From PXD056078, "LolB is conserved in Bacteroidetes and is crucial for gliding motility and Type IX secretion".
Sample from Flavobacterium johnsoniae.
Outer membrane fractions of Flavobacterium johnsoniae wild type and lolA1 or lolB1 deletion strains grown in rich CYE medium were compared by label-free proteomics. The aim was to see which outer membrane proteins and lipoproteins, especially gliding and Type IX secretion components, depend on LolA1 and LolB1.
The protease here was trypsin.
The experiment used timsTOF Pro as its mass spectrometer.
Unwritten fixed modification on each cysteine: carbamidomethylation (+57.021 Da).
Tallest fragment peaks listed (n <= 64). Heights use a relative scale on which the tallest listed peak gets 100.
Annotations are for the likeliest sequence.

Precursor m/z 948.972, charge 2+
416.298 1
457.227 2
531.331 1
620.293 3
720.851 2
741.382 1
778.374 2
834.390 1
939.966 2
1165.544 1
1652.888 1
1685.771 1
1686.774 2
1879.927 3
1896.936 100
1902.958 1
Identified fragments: y3 at 416.298, b4 at 457.227, y4 at 531.331, b5 at 620.293, y11^2 at 720.851, y12^2 at 778.374, y13-NH3^2 at 834.390, prec-H2O^2 at 939.966, prec at 1896.936
Top candidate: IVEDYLNNEFEDRLK
Posterior probability: 0.90
Modified residues: none
Elemental formula: C84H129N21O29
Cleavages seen: 5 of 14
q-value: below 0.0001
Residues the ladder does not order: I1-E3, L6-E11, R13-K15